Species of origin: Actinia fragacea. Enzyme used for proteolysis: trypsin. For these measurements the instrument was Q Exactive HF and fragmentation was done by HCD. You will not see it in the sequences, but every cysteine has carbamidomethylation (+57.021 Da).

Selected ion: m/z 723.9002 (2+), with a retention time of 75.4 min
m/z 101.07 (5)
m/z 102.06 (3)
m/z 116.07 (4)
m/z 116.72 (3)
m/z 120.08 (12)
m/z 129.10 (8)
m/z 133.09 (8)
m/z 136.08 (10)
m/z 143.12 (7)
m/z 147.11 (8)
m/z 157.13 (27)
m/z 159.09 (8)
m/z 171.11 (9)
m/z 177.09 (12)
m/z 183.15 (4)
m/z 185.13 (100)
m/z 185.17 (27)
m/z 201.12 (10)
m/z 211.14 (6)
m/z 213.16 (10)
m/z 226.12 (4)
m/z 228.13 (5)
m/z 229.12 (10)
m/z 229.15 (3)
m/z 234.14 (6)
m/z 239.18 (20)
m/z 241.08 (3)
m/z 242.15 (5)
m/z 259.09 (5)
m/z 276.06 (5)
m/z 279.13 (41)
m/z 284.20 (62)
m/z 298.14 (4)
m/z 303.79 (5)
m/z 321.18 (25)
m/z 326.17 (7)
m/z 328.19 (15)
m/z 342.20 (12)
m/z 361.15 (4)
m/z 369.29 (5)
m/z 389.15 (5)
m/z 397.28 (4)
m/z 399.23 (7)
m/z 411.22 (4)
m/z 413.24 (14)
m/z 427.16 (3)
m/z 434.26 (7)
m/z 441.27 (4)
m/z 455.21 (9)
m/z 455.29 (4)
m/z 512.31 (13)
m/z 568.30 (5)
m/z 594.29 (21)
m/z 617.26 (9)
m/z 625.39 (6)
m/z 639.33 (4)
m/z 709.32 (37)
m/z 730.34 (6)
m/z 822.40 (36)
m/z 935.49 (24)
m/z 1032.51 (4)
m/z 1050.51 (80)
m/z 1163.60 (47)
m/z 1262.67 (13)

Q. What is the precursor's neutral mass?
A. Computed: 1445.786 Da. Method: (m/z − 1.00728) × 2.

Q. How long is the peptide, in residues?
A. The peptide has 13 residues.

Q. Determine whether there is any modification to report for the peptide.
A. Negative.

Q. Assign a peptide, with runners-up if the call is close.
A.
1. LAVIDLIDCISSK (high, 99%)

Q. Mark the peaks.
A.
y1-H2O 129.10
int. AV-CO 143.12
y1 147.11
a2 157.13
int. AV 171.11
b2 185.13
int. VI-CO 185.17
int. IS 201.12
int. VI 213.16
int. ID 229.12
y2 234.14
int. DC 276.06
b3 284.20
y3 321.18
int. VID 328.19
int. IDL 342.20
int. CIS 361.15
a4 369.29
int. IDC 389.15
b4 397.28
int. AVID 399.23
y4 434.26
int. VIDL 441.27
int. IDLI 455.29
b5 512.31
y5 594.29
b6 625.39
y6 709.32
y7 822.40
y8 935.49
y9-H2O 1032.51
y9 1050.51
y10 1163.60
y11 1262.67

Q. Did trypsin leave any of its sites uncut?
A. It has none.

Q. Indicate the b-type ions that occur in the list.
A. b2, b3, b4, b5 and b6.

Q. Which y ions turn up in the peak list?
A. y1, y2, y3, y4, y5, y6, y7, y8, y9, y10 and y11.

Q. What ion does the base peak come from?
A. m/z 185.13, ion b2, the first 2 residues (LA), charge 1+.